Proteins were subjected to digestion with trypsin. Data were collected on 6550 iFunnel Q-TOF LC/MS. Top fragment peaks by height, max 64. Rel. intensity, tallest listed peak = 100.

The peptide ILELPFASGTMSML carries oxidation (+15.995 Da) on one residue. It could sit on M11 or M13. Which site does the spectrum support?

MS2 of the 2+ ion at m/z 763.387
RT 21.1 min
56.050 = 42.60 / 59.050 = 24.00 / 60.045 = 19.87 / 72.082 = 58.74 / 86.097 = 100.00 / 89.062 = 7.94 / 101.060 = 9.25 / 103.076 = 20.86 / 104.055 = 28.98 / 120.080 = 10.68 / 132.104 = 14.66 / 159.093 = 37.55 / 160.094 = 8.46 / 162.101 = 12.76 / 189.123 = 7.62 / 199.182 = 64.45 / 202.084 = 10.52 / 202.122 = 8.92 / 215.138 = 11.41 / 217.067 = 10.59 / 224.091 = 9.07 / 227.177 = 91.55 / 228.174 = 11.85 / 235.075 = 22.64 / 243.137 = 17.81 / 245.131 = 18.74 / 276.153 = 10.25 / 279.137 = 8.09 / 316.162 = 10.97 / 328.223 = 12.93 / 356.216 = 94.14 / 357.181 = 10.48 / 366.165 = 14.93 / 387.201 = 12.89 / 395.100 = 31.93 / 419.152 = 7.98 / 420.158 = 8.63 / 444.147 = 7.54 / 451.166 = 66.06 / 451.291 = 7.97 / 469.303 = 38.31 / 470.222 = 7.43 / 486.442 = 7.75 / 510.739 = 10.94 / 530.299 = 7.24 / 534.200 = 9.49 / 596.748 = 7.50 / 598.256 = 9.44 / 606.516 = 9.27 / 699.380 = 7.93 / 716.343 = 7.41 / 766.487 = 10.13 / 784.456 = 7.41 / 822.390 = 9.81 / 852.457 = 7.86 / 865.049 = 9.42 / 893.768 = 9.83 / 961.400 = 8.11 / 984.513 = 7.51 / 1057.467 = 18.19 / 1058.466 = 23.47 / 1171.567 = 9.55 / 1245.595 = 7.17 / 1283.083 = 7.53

M13 fits y2 at 279.137 and y3 at 366.165; the alternative, M11, fails to. The modified site is M13, giving ILELPFASGTMSM[Oxidation]L.

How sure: fairly high, 95%
Also possible: ILELPFASGTM[Oxidation]SML (very low, 5%)
Matched peaks (first sequence): 132.104 [y1 +L] | 279.137 [y2 +M[Oxidation]] | 366.165 [y3 +S] | 598.256 [y5 +TM] | 1057.467 [y10] | 227.177 [b2 +IL] | 356.216 [b3 +E] | 469.303 [b4 +L] | 784.456 [b7 +PFA] | 215.138 [y2-64] | 451.291 [b4-18] | 199.182 [a2] | 328.223 [a3] | 235.075 [int. SM[Oxidation]] | 316.162 [int. PFA] | 60.045 [imm(S)] | 86.097 [imm(L/I)] | 104.055 [imm(M)] | 120.080 [imm(F)] | 1058.466 [y10 iso1]